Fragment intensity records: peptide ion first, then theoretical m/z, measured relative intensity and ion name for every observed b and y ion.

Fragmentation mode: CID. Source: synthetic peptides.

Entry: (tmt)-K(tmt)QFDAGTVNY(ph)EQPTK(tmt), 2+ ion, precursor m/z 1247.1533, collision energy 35
376.28[5] y1
477.32[1] y2
574.38[22] y3
587.43[8] b1
702.43[4] y4
715.49[7] b2
831.48[3] y5
862.56[6] b3
896.44[1] b11++
953.94[1] y14++
960.47[3] b12++
977.58[100] b4
1048.62[12] b5
1059.52[2] b14++
1074.51[5] y6
1105.64[4] b6
1188.55[67] y7
1287.62[6] y8
1305.76[7] b8
1388.67[3] y9
1419.80[8] b9
1445.69[7] y10
1516.72[49] y11
1631.75[4] y12
1662.83[2] b10
1778.82[4] y13
1791.87[7] b11
1919.93[12] b12

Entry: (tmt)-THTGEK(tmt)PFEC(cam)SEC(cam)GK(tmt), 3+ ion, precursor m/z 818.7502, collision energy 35
313.68[7] b4++
331.22[20] b1
376.28[9] y1
433.30[24] y2
468.28[15] b2
556.83[57] b6++
569.32[11] b3
593.33[46] y3
605.35[11] b7++
623.28[4] y8++
626.35[7] b4
671.80[26] y9++
678.89[11] b8++
722.37[24] y4
743.41[80] b9++
755.39[65] b5
809.40[100] y5
823.42[6] b10++
850.43[61] y10++
866.94[7] b11++
914.95[13] y11++
931.46[20] b12++
943.46[56] y12++
969.43[59] y6
993.99[37] y13++
1011.48[9] b13++
1039.99[9] b14++
1062.52[69] y14++
1098.48[22] y7
1245.54[6] y8
1342.60[43] y9

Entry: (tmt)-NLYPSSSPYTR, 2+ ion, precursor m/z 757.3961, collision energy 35
276.17[1] y2
344.21[27] b1
457.30[44] b2
529.25[1] y9++
536.28[8] y4
620.36[75] b3
623.31[4] y5
710.35[4] y6
717.41[3] b4
797.38[4] y7
804.45[4] b5
891.48[5] b6
894.43[100] y8
978.51[19] b7
1057.49[37] y9
1170.58[15] y10
1238.63[4] b9
1339.67[8] b10

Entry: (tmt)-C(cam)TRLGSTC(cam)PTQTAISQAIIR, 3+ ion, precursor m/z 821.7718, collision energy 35
583.29[3] b8++
600.38[2] y5
601.35[1] y11++
631.81[2] b9++
682.34[2] b10++
687.41[6] y6
729.89[1] y13++
746.37[6] b11++
760.43[3] b4
780.41[3] y14++
796.89[4] b12++
800.50[100] y7
832.41[5] b13++
871.54[5] y8
888.95[3] b14++
932.47[3] b15++
972.58[6] y9
996.50[3] b16++
1032.01[3] b17++
1037.56[2] y19++
1088.56[2] b18++
1100.64[2] y10
1145.10[4] b19++
1201.69[3] y11
1298.74[2] y12

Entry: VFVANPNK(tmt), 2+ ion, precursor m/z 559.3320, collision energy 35
247.14[8] b2
346.21[12] b3
351.21[2] y4++
376.28[20] y1
386.73[2] y5++
417.25[8] b4
436.26[11] y6++
490.32[7] y2
509.80[4] y7++
531.29[50] b5
587.37[100] y3
628.35[2] b6
701.41[20] y4
742.39[6] b7
772.45[16] y5
871.52[6] y6

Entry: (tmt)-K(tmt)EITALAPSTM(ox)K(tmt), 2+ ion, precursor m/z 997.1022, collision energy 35
587.43[17] b1
716.47[33] b2
808.44[50] y5
809.47[33] b11++
829.55[17] b3
879.48[33] y6
930.60[33] b4
1001.64[17] b5
1114.72[50] b6
1185.76[100] b7

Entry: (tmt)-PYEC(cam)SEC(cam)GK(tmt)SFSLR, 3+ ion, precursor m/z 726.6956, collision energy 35
288.20[5] y2
375.24[5] y3
483.80[8] y6++
490.29[21] b2
512.31[11] y7++
522.30[5] y4
592.33[100] y8++
609.34[16] y5
619.33[45] b3
656.85[13] y9++
700.36[42] y10++
779.36[18] b4
780.38[50] y11++
785.38[34] b9++
828.89[34] b10++
844.90[29] y12++
866.39[13] b5
902.43[39] b11++
926.43[29] y13++
945.94[66] b12++
966.59[16] y6
995.43[47] b6
1002.48[79] b13++
1023.61[5] y7
1155.46[5] b7
1183.65[3] y8

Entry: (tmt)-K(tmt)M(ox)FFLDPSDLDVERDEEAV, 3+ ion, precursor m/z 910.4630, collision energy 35
441.27[1] b3++
514.80[4] b4++
571.35[3] b5++
587.43[2] b1
628.86[100] b6++
645.30[2] y11++
677.39[1] b7++
688.81[1] y12++
718.34[4] y6
720.90[2] b8++
734.46[1] b2
737.34[4] y13++
778.42[16] b9++
794.85[2] y14++
834.96[2] b10++
847.38[9] y7
851.39[7] y15++
881.53[3] b3
892.47[12] b11++
942.00[1] b12++
946.45[13] y8
1006.53[2] b13++
1028.60[2] b4
1061.47[4] y9
1141.68[1] b5
1174.56[13] y10
1206.61[1] b16++
1256.71[5] b6
1271.13[1] b17++
1289.59[2] y11
1306.65[1] b18++
1376.62[2] y12
1473.67[48] y13
1588.70[2] y14